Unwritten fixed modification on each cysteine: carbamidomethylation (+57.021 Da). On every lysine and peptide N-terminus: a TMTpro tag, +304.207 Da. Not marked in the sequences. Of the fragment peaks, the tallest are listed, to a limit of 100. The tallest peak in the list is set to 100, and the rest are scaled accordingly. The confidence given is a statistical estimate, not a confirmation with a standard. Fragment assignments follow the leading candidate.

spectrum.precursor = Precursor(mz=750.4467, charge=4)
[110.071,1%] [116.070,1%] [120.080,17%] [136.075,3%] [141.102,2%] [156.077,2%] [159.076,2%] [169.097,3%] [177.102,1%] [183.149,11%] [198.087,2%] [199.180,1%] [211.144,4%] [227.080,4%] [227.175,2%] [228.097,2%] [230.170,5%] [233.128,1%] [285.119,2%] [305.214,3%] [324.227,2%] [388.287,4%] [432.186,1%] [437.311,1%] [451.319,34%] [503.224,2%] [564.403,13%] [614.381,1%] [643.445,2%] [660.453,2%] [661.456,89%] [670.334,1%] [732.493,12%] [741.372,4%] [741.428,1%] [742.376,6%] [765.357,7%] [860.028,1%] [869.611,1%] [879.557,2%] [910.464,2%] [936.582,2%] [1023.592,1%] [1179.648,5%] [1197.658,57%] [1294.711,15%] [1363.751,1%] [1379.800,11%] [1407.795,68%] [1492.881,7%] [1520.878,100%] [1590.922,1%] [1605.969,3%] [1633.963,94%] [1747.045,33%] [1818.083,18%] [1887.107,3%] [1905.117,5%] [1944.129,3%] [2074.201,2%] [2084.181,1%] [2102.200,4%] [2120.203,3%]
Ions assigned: y(1) +K at 451.319 | y(2) +I at 564.403 | y(3) +P at 661.456 | y(4) +A at 732.493 | y(5) +F at 879.557 | y(6) +G at 936.582 | b(4) at 765.357 | b(5) +K at 1197.658 | b(6) +P at 1294.711 | b(7) +I at 1407.795 | b(8) +I at 1520.878 | b(9) +L at 1633.963 | b(10) +L at 1747.045 | b(11) +A at 1818.083 | b(12) +S at 1905.117 | b(15) +GTG at 2120.203 | y(3)-H2O at 643.445 | b(5)-H2O at 1179.648 | b(12)-H2O at 1887.107 | b(13)-H2O at 1944.129 | b(14)-NH3^2 at 1023.592 | b(15)-H2O at 2102.200 | a(7) at 1379.800 | a(8) at 1492.881 | a(9) at 1605.969 | int AP-CO at 141.102 | int AS at 159.076 | int AP at 169.097 | int PI-CO at 183.149 | int II-CO at 199.180 | int PI at 211.144 | int II at 227.175 | int PII at 324.227 | int PIIL at 437.311 | Imm-F at 120.080 | whole tag at 305.214
Likeliest peptide: EESDKPIILLASGTGFAPIK
ID confidence: secure
Modified residues: only the fixed ones | Molecular formula: C119[13C]21H231N25[15N]6O39 | Error: +0.2 ppm | Explained intensity: 92% | Residues the ladder does not order: E1-D4, G13-T14

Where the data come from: Cleavage enzyme: trypsin. Source instrument: Orbitrap Exploris 480. Fragment m/z values are singly charged equivalents where a charge could be assigned, and as recorded otherwise.